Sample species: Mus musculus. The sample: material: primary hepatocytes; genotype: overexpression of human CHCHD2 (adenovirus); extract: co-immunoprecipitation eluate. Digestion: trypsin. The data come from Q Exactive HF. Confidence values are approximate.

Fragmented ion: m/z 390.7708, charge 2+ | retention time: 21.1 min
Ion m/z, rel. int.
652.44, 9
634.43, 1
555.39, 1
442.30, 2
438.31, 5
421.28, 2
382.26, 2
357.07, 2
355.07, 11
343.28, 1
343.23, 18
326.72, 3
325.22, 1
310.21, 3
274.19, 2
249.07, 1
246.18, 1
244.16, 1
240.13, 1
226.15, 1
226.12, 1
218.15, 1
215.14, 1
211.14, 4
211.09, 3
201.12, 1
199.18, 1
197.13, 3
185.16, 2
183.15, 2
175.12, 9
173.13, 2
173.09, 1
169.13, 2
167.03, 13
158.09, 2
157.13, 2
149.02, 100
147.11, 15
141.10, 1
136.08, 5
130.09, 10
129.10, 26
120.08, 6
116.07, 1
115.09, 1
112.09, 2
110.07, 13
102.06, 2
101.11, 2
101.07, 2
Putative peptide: KPLVPVK
Confidence: 0.99
Modified residues: none
Elemental formula: C38H69N9O8
Mass error: +0.2 ppm
Matched intensity: 34%
Bond coverage: 6 of 6
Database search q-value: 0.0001
Residues the ladder does not order: none
Explained peaks: y1-H2O+ (129.10), y3+ (343.23), y1+ (147.11), y1-NH3+ (130.09), y6+ (652.44), b4+ (438.31), b4-NH3++ (211.14), y6++ (326.72), internal PLV (310.21), y4+ (442.30), a1+ (101.11), parent-NH3++ (382.26), b4-NH3+ (421.28), b6+ (634.43), y3-H2O+ (325.22), y2+ (246.18), b2+ (226.15), y5+ (555.39)